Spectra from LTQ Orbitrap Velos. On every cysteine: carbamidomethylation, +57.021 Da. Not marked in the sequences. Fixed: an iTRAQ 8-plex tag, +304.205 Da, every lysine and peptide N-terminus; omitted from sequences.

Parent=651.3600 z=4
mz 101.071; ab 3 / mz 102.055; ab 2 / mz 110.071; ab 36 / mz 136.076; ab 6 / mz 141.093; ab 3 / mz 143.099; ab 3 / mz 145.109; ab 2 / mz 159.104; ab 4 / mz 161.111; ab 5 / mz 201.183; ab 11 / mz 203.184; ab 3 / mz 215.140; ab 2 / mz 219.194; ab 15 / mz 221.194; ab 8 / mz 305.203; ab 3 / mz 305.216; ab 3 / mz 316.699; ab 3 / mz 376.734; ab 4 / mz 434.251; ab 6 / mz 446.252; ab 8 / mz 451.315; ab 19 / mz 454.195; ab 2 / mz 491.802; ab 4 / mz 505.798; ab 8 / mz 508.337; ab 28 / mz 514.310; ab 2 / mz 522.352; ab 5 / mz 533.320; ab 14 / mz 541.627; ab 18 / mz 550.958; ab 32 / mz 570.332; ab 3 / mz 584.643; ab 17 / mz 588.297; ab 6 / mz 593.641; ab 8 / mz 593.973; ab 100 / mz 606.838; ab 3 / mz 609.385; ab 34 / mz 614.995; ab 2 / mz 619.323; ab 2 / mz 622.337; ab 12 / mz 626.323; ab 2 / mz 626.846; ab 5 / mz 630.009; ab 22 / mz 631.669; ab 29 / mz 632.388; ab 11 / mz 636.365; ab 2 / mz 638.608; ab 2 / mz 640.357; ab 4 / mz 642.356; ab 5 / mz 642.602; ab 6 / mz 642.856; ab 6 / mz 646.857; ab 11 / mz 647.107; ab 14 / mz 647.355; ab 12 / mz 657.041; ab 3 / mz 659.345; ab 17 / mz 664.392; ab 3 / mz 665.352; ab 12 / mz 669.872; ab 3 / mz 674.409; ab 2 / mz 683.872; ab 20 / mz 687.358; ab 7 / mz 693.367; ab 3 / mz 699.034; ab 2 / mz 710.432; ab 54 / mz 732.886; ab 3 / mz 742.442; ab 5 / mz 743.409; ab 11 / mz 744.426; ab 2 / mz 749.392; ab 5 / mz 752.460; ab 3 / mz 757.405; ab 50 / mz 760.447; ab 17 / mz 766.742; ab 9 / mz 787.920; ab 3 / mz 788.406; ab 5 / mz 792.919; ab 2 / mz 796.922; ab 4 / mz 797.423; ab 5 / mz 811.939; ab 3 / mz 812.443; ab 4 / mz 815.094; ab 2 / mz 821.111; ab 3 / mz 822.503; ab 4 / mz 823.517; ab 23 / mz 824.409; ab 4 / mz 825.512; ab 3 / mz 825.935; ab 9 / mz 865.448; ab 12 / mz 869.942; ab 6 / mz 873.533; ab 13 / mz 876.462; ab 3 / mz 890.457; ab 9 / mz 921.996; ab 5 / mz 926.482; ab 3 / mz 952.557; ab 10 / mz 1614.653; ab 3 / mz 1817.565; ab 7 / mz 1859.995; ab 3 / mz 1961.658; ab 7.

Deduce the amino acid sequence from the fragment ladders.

The precursor's neutral mass is 2601.411 Da, given m/z 651.3600 and charge 4+.

y series from the C-terminal end, starting value H2O + H+ (19.018):
y1 451.315: +432.297 = K(+304.21)
y2 508.337: +57.022 = G
y3 609.385: +101.048 = T
y4 710.432: +101.047 = T
y5 823.517: +113.085 = L/I
y6 952.557: +129.040 = E
Mass difference, last y ion to MH+: 1649.86 = an open gap

b-ion ladder, read starting at the N-terminus, from a single proton (1.007):
b1 434.251: +433.244 = E with the terminal +304.21
b2 533.320: +99.069 = V
b3 632.388: +99.068 = V
b4 760.447: +128.059 = Q
b5 873.533: +113.086 = L/I

Joining the ladders at b 873.533 and y 952.557: 777.34 = an open gap

What the steps support is EVVQL<gap 777.34>ELTTGK; they leave the rest open. L is written for L/I.

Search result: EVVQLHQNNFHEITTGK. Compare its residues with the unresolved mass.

777.34 Da is HQNNFH, whose residues add up to 777.331.
The whole peptide comes to 2601.412 Da, against 2601.411 measured.

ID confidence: 99%
Peak labels:
y1+ 451.315
y2+ 508.337
y3+ 609.385
y4+ 710.432
y5+ 823.517
y6+ 952.557
y10++ 732.886
y11++ 796.922
y12++ 865.448
y13++ 921.996
y13+++ 614.995
b1+ 434.251
b2+ 533.320
b3+ 632.388
b4+ 760.447
b5+ 873.533
b6++ 505.798
b8++ 626.846
b9++ 683.872
b10++ 757.405
b11++ 825.935
b11+++ 550.958
b12++ 890.457
b12+++ 593.973
b13+++ 631.669
b14+++ 665.352
b15+++ 699.034
y11-H2O++ 787.920
y11-NH3++ 788.406
b4-H2O+ 742.442
prec-H2O++++ 646.857
prec-NH3++++ 647.107
int IT 215.140
Imm-Q 101.071
Imm-E 102.055
Imm-H 110.071
whole tag 305.216
prec-NH3++++ iso1 647.355
y11++ iso1 797.423